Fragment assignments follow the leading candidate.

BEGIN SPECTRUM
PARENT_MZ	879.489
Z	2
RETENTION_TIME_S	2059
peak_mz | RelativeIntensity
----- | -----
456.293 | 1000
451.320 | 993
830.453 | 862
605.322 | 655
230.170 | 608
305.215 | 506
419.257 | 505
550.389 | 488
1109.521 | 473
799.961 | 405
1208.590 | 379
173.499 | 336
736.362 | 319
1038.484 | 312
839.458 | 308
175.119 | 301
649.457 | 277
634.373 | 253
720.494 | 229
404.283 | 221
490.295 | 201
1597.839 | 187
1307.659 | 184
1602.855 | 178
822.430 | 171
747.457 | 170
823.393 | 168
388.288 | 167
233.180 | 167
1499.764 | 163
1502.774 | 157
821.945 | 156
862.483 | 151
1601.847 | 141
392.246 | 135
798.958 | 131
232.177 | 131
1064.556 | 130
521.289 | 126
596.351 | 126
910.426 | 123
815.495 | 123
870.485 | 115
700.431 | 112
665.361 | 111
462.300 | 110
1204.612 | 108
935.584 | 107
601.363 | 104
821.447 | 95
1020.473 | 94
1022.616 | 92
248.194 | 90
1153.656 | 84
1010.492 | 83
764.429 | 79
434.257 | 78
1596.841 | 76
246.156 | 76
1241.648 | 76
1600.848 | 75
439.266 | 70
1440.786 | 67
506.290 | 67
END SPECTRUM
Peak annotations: {"y1 +K[TMTpro]": 451.320, "y2 +V": 550.389, "y3 +V": 649.457, "y4 +A": 720.494, "y6 +SQ": 935.584, "y7 +S": 1022.616, "y8 +M": 1153.656, "b1 +[TMTpro]-N": 419.257, "b2 +A": 490.295, "b3 +D": 605.322, "b4 +M": 736.362, "b5 +S": 823.393, "b6 +S": 910.426, "b7 +Q": 1038.484, "b8 +A": 1109.521, "b9 +V": 1208.590, "b10 +V": 1307.659, "b7-H2O": 1020.473, "a2": 462.300, "a7": 1010.492, "precursor-H2O(2+)": 870.485, "tag ion": 305.215}
Interpretation: [TMTpro]-NADMSSQAVVK[TMTpro] (confidence 99%)
Mods: a TMTpro tag on the N-terminus and a TMTpro tag on K11; Calculated mass: 1756.9639 Da; Intensity explained: 44%; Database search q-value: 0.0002; Source protein: Proline-rich coiled-coil 2C (Prrc2c, A0ABK0LXS5); Taxon: Rattus norvegicus; Neutral mass: 1756.963 Da; Order taken from the database: none

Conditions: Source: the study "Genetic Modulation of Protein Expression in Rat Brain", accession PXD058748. Sample: Rattus norvegicus. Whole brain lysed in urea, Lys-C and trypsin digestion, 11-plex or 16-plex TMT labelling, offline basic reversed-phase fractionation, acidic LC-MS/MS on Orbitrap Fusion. Sample details: material: whole brain. Protein digestion was performed with trypsin. The measurements used Orbitrap Fusion as the mass spectrometer and HCD for fragmentation.